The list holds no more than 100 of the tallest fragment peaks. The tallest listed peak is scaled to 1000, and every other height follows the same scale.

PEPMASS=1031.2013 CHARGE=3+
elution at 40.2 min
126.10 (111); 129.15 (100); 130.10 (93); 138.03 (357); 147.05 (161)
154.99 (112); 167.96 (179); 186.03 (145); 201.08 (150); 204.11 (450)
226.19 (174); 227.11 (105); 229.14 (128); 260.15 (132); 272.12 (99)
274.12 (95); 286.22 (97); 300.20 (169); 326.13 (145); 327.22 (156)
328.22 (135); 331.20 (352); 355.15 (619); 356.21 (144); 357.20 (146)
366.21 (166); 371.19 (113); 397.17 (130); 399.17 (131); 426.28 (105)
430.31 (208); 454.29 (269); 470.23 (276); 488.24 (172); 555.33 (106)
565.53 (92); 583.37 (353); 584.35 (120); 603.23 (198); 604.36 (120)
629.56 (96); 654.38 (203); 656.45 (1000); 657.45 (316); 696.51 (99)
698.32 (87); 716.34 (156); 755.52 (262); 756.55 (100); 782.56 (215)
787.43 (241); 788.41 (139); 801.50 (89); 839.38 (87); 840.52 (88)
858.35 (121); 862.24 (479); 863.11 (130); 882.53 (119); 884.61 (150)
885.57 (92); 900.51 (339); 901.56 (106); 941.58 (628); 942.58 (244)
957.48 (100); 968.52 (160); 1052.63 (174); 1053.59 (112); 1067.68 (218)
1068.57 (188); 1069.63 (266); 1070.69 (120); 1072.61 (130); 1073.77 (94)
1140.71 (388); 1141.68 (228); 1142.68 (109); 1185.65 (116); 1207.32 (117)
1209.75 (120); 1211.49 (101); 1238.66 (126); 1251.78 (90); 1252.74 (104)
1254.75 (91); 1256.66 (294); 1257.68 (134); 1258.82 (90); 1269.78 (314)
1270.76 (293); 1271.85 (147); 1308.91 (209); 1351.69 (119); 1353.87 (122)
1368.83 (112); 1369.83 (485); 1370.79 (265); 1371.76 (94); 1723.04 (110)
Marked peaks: 147.05 is y1 +K, 260.15 is y2 +L, 331.20 is y3 +A, 430.31 is y4 +V, 656.45 is y6 +PE, 755.52 is y7 +V, 884.61 is y8 +E, 941.58 is y9 +G, 1069.63 is y10 +Q, 1140.71 is y11 +A, 1269.78 is y12 +E, 1368.83 is y13 +V, 1723.04 is y17, 862.24 is y17^2+, 229.14 is b2 +LD, 399.17 is b4 +VA, 470.23 is b5 +A, 654.38 is b7 +PS, 801.50 is b8 +M[+15.9949], 858.35 is b9 +G, 957.48 is b10 +V, 1072.61 is b11 +D, 1185.65 is b12 +L, 1256.66 is b13 +A, 1369.83 is b14 +L, 129.15 is y1-H2O, 1052.63 is y10-NH3, 1238.66 is b13-H2O, 1209.75 is b25-H2O^2+, 201.08 is a2, 300.20 is a3, 1351.69 is b14-H2O or y13-NH3, 657.45 is y6 iso1, 756.55 is y7 iso1, 885.57 is y8 iso1, 942.58 is y9 iso1, 1053.59 is y10-NH3 iso1, 1070.69 is y10 iso1, 1073.77 is b11 iso1, 1141.68 is y11 iso1, 1257.68 is b13 iso1, 1270.76 is y12 iso1, 1370.79 is b14 iso1
Match: LDVAAPSM[+15.9949]GVDLALPGAEVEAQGEVPEVALK (prob. 75%); else LDVAAP[+15.9949]SMGVDLALPGAEVEAQGEVPEVALK (prob. 20%)
Source protein: Periaxin (Prx, O55103)
Residues: 326-356
Taxon: Mus musculus
Observed mass: 3090.582 Da

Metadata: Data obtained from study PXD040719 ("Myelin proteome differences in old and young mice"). Derived from Mus musculus. Sample details: strain: C57BL/6J; material: sciatic nerve myelin fraction (pooled nerves); extract: myelin isolated by sucrose gradient ultracentrifugation. Protease used: trypsin. Peptides were fragmented with HCD and the spectra were recorded on Orbitrap Fusion Lumos. Fragment m/z values are accurate only to about 0.5.